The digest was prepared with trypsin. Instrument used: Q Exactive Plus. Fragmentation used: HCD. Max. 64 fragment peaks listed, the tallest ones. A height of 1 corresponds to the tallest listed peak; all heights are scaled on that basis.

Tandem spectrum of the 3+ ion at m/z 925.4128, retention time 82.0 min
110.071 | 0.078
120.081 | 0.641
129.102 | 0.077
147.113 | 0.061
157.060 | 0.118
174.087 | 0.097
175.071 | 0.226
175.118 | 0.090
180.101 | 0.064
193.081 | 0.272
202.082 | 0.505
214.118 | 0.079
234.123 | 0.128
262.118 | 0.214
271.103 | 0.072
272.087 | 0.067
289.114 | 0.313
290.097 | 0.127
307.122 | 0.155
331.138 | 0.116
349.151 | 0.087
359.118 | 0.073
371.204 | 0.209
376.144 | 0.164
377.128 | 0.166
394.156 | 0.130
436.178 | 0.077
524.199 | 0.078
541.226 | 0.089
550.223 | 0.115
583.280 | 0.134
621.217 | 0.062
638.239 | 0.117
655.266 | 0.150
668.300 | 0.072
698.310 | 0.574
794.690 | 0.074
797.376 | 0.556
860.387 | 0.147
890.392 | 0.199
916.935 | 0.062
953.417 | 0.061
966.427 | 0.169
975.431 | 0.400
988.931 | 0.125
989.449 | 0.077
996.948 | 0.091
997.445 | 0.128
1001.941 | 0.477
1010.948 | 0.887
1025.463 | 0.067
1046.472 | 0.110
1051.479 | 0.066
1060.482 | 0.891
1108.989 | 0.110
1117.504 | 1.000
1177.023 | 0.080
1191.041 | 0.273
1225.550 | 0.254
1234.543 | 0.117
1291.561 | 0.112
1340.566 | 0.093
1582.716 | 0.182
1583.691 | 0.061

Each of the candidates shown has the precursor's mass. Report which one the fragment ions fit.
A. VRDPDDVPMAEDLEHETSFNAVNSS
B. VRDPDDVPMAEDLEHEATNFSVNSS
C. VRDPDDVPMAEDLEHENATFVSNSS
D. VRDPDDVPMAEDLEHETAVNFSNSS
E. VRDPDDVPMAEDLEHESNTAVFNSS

VRDPDDVPMAEDLEHETAVNFSNSS, choice D. Counting the matched b and y ions gives 14 for A, 14 for B, 15 for C, 21 for D and 13 for E.

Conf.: 0.99
Ions assigned: b20(2+) = 1117.504 | b19(2+) = 1060.482 | b18(2+) = 1010.948 | b2-17(2+) = 120.081 | b6 = 698.310 | b7 = 797.376 | internal SN = 202.082 | b18-18(2+) = 1001.941 | b17(2+) = 975.431 | y3-18 = 289.114 | b21(2+) = 1191.041 | y2 = 193.081 | b11 = 1225.550 | y2-18 = 175.071 | internal NF = 262.118 | b3 = 371.204 | b14 = 1582.716 | b17-18(2+) = 966.427 | y4-17 = 377.128 | y4-18 = 376.144 | y3 = 307.122 | y6 = 655.266 | b15(2+) = 860.387 | b5 = 583.280 | y4 = 394.156 | internal NF-28 = 234.123 | y3-17 = 290.097 | b22(2+) = 1234.543 | y6-17 = 638.239 | internal NFS-18 = 331.138 | b23(2+) = 1291.561 | b20-17(2+) = 1108.989 | internal SN-28 = 174.087 | b12 = 1340.566 | y5 = 541.226 | internal NFS = 349.151 | internal VN = 214.118 | y5-17 = 524.199 | immonium H = 110.071 | b9 = 1025.463 | b19-18(2+) = 1051.479